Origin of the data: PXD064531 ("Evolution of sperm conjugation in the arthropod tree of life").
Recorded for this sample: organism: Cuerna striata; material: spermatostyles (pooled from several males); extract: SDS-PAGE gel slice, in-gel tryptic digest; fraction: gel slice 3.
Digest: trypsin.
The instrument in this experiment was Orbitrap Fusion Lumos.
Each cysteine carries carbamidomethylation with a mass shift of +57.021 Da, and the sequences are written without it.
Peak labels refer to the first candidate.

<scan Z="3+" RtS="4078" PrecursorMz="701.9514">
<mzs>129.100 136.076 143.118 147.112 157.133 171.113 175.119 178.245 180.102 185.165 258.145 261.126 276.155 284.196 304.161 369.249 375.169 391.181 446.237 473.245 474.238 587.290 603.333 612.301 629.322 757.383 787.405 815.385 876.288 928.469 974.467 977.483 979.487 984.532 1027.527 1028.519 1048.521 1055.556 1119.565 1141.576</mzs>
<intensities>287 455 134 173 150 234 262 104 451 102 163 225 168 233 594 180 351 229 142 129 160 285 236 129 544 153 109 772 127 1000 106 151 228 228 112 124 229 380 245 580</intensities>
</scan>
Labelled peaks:
136.076  imm Y
175.119  y1
473.245  y5
587.290  y6
787.405  y8
876.288  b8
Match: PGMECGDEYYDSLNSPGGR - probable
PTMs: only the fixed ones
Elemental formula: C86H126N24O34S2
Calculated monoisotopic mass: 2102.8310 Da
Error: +0.7 ppm
Cleavages seen: 5 of 18
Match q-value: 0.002
Neutral mass: 2102.832 Da
Order taken from the database: P1-E8, Y9-D11, S12-L13, S15-G18